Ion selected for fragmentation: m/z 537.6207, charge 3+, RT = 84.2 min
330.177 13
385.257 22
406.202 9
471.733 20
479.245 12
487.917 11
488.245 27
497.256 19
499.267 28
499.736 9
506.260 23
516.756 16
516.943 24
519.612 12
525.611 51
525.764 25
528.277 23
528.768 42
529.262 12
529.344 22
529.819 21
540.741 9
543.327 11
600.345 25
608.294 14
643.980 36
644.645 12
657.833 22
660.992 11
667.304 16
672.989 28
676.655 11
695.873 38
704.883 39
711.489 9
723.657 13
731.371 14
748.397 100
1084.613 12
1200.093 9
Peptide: TTSTRTYSLGSALRP
Match confidence: 90%
Precursor error: -1.3 ppm | Intensity explained: 36% | Bonds covered: 6 of 14 | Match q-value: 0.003 | Source protein: Vimentin (VIM, P08670) | Protein positions: 32-46
What each peak is:
y3	385.257
b7 2+	406.202
b9-H2O 2+	497.256
b9 2+	506.260
b10-H2O 2+	525.764
y5	543.327
y6	600.345
y13-H2O 2+	695.873
y13 2+	704.883
b14 2+	748.397

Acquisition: The sample analysed here came from Homo sapiens. Recorded for this sample: material: peripheral blood mononuclear cells; clinical group: acute myeloid leukemia; extract: HLA-bound peptides (immunoprecipitation). Peptides analyzed as is, no protease digest. Dissociation method: CID.